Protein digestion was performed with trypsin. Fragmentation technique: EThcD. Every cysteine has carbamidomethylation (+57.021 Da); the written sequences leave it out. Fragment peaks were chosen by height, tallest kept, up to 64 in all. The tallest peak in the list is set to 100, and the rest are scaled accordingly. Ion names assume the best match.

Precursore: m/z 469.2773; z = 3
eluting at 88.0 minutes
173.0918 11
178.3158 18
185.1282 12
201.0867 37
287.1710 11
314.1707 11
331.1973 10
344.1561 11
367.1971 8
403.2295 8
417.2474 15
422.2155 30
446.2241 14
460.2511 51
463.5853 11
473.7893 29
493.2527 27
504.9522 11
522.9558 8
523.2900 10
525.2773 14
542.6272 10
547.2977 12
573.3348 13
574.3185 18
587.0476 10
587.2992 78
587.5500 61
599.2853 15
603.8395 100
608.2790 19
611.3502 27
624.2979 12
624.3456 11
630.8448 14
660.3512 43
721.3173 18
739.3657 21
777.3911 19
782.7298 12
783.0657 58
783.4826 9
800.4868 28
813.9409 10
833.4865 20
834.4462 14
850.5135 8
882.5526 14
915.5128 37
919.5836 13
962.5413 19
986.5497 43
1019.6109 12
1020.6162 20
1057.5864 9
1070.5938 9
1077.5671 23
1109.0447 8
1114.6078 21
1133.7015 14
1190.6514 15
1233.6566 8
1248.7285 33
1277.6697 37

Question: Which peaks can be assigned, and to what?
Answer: 403.2295 -> y3, 460.2511 -> y4, 573.3348 -> y5, 287.1710 -> y5²⁺, 611.3502 -> y11²⁺, 783.4826 -> z7, 882.5526 -> z8, 1019.6109 -> z9, 185.1282 -> b2, 314.1707 -> b3, 833.4865 -> b8, 417.2474 -> b8²⁺, 473.7893 -> b9²⁺, 331.1973 -> c3, 525.2773 -> c5, 624.3456 -> c6, 850.5135 -> c8, 1020.6162 -> c10, 1133.7015 -> c11, 1248.7285 -> c12

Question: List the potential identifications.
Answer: ALEGHVLLLGLDR (0.99)